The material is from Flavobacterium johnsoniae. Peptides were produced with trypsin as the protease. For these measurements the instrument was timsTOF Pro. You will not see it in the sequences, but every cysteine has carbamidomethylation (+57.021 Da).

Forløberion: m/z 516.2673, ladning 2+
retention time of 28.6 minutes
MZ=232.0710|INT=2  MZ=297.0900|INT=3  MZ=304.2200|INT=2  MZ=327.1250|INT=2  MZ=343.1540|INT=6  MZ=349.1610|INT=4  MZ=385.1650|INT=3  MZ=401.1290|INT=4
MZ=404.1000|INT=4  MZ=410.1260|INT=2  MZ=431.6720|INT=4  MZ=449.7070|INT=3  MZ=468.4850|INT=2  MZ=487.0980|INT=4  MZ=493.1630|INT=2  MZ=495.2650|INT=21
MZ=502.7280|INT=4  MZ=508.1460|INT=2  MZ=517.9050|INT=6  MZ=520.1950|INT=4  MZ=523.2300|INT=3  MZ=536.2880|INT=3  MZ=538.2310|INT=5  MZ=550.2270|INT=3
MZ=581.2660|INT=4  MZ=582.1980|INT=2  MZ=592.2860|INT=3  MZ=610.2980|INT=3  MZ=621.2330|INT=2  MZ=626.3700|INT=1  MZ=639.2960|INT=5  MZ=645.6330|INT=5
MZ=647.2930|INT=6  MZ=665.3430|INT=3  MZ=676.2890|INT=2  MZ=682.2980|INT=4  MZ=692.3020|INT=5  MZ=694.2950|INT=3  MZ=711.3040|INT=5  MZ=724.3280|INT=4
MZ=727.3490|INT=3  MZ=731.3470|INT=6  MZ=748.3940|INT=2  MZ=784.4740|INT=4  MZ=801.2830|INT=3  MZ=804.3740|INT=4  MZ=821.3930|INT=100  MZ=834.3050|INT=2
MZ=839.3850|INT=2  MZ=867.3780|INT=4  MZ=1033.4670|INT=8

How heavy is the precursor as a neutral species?
1030.520 Da. Working: subtract the proton mass 1.00728 from the m/z, then multiply by 2.

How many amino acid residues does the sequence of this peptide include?
9 residues.

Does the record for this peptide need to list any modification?
None to report.

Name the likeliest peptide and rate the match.
  PIPNDPNHK 95%

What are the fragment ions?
{"349.1610": "internal PNH", "495.2650": "y4", "592.2860": "y5-H2O", "610.2980": "y5", "724.3280": "y6", "731.3470": "b7-NH3", "804.3740": "y7-NH3", "821.3930": "y7"}